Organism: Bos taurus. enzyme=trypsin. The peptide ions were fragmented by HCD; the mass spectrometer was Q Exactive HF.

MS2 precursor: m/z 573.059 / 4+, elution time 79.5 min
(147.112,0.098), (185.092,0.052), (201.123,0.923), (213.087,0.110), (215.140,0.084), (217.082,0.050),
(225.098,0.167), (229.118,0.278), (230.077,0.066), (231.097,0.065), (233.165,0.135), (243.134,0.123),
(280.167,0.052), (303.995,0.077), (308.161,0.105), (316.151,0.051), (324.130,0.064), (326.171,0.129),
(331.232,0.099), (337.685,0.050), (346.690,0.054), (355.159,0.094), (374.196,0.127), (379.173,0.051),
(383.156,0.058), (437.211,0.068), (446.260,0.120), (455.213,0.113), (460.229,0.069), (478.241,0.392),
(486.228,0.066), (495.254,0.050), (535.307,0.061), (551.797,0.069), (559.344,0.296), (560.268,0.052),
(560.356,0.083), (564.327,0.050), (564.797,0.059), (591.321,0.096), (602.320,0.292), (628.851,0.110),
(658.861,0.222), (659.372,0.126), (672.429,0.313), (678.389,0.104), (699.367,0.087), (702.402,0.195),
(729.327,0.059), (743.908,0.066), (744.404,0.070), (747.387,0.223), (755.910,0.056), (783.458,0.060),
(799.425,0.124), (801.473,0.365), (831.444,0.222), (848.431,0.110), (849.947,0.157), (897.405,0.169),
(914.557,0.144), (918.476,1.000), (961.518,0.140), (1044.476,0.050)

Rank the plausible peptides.
HSPGVITSLGEHILTPDSSLTK 0.99

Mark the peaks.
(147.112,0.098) y1, (185.092,0.052) ?, (201.123,0.923) ?, (213.087,0.110) ?, (215.140,0.084) ?, (217.082,0.050) ?,
(225.098,0.167) b2, (229.118,0.278) ?, (230.077,0.066) ?, (231.097,0.065) ?, (233.165,0.135) ?, (243.134,0.123) ?,
(280.167,0.052) ?, (303.995,0.077) ?, (308.161,0.105) ?, (316.151,0.051) ?, (324.130,0.064) int. GEH, (326.171,0.129) ?,
(331.232,0.099) ?, (337.685,0.050) b7-H2O^2, (346.690,0.054) b7^2, (355.159,0.094) ?, (374.196,0.127) y7^2, (379.173,0.051) b4,
(383.156,0.058) ?, (437.211,0.068) int. LGEH, (446.260,0.120) ?, (455.213,0.113) ?, (460.229,0.069) b5-H2O, (478.241,0.392) b5,
(486.228,0.066) ?, (495.254,0.050) ?, (535.307,0.061) y5, (551.797,0.069) ?, (559.344,0.296) ?, (560.268,0.052) ?,
(560.356,0.083) ?, (564.327,0.050) ?, (564.797,0.059) ?, (591.321,0.096) b6, (602.320,0.292) ?, (628.851,0.110) ?,
(658.861,0.222) ?, (659.372,0.126) ?, (672.429,0.313) ?, (678.389,0.104) ?, (699.367,0.087) y13^2, (702.402,0.195) ?,
(729.327,0.059) ?, (743.908,0.066) ?, (744.404,0.070) ?, (747.387,0.223) y7, (755.910,0.056) y14^2, (783.458,0.060) ?,
(799.425,0.124) y15^2, (801.473,0.365) ?, (831.444,0.222) ?, (848.431,0.110) y8, (849.947,0.157) y16^2, (897.405,0.169) ?,
(914.557,0.144) ?, (918.476,1.000) ?, (961.518,0.140) y9, (1044.476,0.050) ?
Another precursor seems to contribute: ETIEIIDLAK/2 at m/z 572.83, with b2 231.097, y3 331.232, y4 446.260, y5 559.344, y6 672.429, y7 801.473, y8 914.557